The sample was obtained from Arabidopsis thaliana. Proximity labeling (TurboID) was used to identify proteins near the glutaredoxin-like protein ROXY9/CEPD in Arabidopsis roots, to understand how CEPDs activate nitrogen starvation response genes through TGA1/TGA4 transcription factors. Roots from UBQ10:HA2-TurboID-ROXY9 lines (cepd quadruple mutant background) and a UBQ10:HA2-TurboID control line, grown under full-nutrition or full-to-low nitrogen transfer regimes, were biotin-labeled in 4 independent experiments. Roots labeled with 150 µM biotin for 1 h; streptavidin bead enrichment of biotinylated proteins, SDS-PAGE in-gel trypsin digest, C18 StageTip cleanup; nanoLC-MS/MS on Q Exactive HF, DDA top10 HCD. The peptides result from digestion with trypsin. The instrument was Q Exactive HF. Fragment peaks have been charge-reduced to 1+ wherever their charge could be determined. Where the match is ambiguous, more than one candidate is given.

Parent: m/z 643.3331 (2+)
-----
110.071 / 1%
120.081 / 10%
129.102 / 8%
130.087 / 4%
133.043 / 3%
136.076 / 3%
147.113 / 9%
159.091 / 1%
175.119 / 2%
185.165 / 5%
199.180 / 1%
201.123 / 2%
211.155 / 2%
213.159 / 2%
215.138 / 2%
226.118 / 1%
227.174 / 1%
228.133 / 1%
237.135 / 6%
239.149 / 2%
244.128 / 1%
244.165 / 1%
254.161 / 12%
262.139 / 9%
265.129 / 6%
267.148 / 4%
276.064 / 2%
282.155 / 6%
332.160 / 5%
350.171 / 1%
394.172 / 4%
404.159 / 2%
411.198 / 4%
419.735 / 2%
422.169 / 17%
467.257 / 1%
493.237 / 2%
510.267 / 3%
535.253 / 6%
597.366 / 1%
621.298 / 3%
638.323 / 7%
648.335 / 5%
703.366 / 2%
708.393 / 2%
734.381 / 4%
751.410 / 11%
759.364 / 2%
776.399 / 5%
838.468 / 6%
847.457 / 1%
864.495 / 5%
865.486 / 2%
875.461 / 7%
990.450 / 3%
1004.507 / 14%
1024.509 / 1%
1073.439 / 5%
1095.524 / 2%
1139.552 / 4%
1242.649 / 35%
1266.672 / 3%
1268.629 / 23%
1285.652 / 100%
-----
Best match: ALNPNQIC[Carbamidomethyl]IDK - fair or ALNPNQIIC[Carbamidomethyl]DK - speculative
The order of two neighbouring residues is in doubt.
Neutral mass: 1284.652 Da
Annotated peaks, assuming the first:
y1	147.11
y2	262.14
y4	535.25
y5	648.34
y6	776.40
b5	510.27
b6	638.32
b7	751.41
b9	1024.51
b10	1139.55
y1-18	129.10
y1-17	130.09
y2-18	244.13
y6-17	759.36
b5-17	493.24
b6-17	621.30
b7-17	734.38
parent	1285.65
C(cam) immonium	133.04